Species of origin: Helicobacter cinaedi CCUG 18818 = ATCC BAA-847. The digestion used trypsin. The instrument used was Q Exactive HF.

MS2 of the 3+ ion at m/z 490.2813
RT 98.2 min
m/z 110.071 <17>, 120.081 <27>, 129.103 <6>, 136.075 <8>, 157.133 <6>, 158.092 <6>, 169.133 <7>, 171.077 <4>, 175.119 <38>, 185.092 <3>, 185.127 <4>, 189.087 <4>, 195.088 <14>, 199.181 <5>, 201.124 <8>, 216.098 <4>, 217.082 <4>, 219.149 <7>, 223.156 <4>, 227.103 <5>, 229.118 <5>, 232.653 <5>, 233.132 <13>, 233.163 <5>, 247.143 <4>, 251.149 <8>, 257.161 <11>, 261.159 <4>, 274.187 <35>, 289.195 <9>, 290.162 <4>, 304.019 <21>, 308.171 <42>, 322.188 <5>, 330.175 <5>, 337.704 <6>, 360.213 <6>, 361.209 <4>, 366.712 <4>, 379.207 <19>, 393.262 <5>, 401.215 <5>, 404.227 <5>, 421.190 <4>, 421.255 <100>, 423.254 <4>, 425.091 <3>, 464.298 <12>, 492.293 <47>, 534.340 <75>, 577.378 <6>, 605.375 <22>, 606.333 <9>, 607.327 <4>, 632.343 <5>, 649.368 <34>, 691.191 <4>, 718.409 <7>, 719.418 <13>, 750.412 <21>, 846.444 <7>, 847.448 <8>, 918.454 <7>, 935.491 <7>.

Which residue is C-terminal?
R, that is, arginine.

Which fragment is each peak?
y1 +R (175.119) | y2 +V (274.187) | y4 +LF (534.340) | y5 +D (649.368) | y6 +T (750.412) | b3 +IGH (308.171) | b4 +L (421.255) | b5 +A (492.293) | b6 +L (605.375) | b7 +N (719.418) | b7++ (360.213) | b9 +TD (935.491) | y1-NH3 (158.092) | y2-NH3 (257.161) | y3-NH3 (404.227) | y5-NH3 (632.343) | y7-H2O (846.444) | b3-H2O (290.162) | a4 (393.262) | a5 (464.298) | a6 (577.378) | int. LA-CO (157.133) | int. LA (185.127) | int. TD-CO (189.087) | int. GH (195.088) | int. DL-CO (201.124) | int. NT (216.098) | int. TD (217.082) | int. FV-CO (219.149) | int. HL-CO (223.156) | int. DL (229.118) | int. LF-CO (233.163) | int. FV (247.143) | int. HL (251.149) | int. LF (261.159) | int. HLA (322.188) | int. GHLA (379.207) | immonium H (110.071) | immonium F (120.081)

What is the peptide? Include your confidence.
  IGHLALNTDLFVR, probability 99%

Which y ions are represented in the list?
y1, y2, y4, y5 and y6.

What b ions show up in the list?
b3, b4, b5, b6, b7 and b9.

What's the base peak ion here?
Assignment for m/z 421.255: b4, i.e. the first 4 residues (IGHL), charge 1+.